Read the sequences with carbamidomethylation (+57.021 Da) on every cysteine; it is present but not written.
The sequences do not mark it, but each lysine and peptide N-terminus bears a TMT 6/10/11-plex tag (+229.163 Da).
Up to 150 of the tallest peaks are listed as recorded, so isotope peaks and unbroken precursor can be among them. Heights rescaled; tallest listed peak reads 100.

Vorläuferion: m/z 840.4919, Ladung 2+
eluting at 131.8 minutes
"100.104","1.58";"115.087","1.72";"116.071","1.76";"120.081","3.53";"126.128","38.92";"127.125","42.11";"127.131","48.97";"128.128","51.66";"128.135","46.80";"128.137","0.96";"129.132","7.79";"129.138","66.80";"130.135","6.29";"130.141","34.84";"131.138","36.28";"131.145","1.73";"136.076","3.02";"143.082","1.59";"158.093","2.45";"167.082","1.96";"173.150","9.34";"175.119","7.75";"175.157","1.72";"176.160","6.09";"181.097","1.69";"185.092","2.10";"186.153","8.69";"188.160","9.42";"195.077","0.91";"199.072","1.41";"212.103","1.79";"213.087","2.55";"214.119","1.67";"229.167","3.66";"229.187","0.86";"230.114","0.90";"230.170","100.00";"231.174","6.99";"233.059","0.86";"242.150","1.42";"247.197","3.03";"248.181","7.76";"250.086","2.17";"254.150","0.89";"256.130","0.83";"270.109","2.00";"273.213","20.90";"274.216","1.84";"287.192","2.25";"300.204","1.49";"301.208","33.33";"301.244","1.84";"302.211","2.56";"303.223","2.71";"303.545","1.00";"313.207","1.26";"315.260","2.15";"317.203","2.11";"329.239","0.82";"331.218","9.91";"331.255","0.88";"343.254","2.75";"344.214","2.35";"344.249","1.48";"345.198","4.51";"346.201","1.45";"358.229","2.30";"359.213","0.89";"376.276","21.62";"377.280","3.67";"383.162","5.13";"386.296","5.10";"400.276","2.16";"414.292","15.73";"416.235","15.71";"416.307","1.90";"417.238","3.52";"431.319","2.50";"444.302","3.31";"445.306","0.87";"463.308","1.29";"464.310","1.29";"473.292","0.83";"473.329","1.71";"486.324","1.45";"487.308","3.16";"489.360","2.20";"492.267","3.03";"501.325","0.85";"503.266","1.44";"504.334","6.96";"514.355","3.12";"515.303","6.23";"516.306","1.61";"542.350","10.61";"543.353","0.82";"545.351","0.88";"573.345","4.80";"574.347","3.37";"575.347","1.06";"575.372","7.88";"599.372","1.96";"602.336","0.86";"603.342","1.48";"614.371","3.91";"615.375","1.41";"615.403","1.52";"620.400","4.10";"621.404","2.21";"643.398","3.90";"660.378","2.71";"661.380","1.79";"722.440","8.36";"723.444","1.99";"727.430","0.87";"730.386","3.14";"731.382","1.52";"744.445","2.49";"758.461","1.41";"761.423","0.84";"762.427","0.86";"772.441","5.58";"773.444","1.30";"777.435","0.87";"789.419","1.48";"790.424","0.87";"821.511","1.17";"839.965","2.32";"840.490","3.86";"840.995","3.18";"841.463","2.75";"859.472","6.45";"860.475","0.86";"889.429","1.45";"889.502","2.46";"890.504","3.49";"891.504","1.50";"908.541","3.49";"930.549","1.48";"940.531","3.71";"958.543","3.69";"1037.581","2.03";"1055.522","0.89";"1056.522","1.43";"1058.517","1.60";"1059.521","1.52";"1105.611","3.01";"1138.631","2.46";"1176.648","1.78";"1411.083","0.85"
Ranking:
1. ALQTESVFAQK, secure
Modified residues: only the fixed ones
Chemical formula: C70[13C]8H128N16[15N]2O22
Calculated monoisotopic mass: 1678.9660 Da
Bond coverage: 10 of 10
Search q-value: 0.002
Protein match: Citrate synthase (EMIHUDRAFT_467883, R1FBN4)
Taxon: Emiliania huxleyi
Measured neutral mass: 1678.969 Da
Peptide ends: one end was not made by the enzyme
Stretches of unproven order: none
Peak annotations: 120.081 F immonium, 126.128 tag reporter, 127.125 tag reporter, 127.131 tag reporter, 128.128 tag reporter, 128.135 tag reporter, 128.137 tag reporter, 129.132 tag reporter, 129.138 tag reporter, 130.135 tag reporter, 130.141 tag reporter, 131.138 tag reporter, 131.145 tag reporter, 230.170 cleaved tag, 231.174 cleaved tag 13C, 273.213 a1, 274.216 a1 13C, 301.208 b1, 302.211 b1 13C, 376.276 y1, 377.280 y1 13C, 386.296 a2, 414.292 b2, 486.324 y2-H2O, 487.308 y2-NH3, 504.334 y2, 514.355 a3, 542.350 b3, 543.353 b3 13C, 575.372 y3, 615.403 a4, 643.398 b4, 722.440 y4, 723.444 y4 13C, 744.445 a5, 772.441 b5, 773.444 b5 13C, 821.511 y5, 840.490 prec++, 840.995 prec++ 13C, 859.472 b6, 860.475 b6 13C, 908.541 y6, 930.549 a7, 940.531 b7-H2O, 958.543 b7, 1037.581 y7, 1105.611 b8, 1138.631 y8, 1176.648 b9

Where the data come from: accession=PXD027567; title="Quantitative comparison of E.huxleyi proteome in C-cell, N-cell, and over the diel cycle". Sample: Emiliania huxleyi. The enzyme used for digestion was trypsin. Instrument and fragmentation method: Q Exactive HF, HCD.